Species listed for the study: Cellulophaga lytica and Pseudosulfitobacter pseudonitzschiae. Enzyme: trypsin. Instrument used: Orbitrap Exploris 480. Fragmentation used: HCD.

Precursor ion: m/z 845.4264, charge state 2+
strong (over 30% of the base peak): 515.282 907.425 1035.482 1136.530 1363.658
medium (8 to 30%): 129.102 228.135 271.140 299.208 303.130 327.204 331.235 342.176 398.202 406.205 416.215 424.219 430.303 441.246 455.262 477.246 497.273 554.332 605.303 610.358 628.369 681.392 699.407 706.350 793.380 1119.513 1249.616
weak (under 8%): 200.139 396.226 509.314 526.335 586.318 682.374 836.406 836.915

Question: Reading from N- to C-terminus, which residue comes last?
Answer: Residue: arginine (R).

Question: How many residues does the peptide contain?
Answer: The peptide is 18 residues long.

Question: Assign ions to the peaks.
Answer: a3 (200.139); b3 (228.135); internal-GVN (271.140); a4 (299.208); internal-NST (303.130); b4 (327.204); internal-AGVN (342.176); y4 (406.205); b5-17 (424.219); b5 (441.246); y5 (477.246); a6 (526.335); b6 (554.332); y7 (605.303); y8 (706.350); y9 (793.380); p-17(2+) (836.915); y10 (907.425); y11 (1035.482); y12-17 (1119.513); y12 (1136.530); y13 (1249.616); y14 (1363.658)

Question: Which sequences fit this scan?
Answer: VAGVNITQNSTGAAGSSR, probability 90%

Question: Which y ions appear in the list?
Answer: y4, y5, y7, y8, y9, y10, y11, y12, y13 and y14.

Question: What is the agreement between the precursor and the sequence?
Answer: The deviation from the calculated m/z of 845.4294 is -3.5 ppm.

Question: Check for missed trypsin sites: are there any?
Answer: None.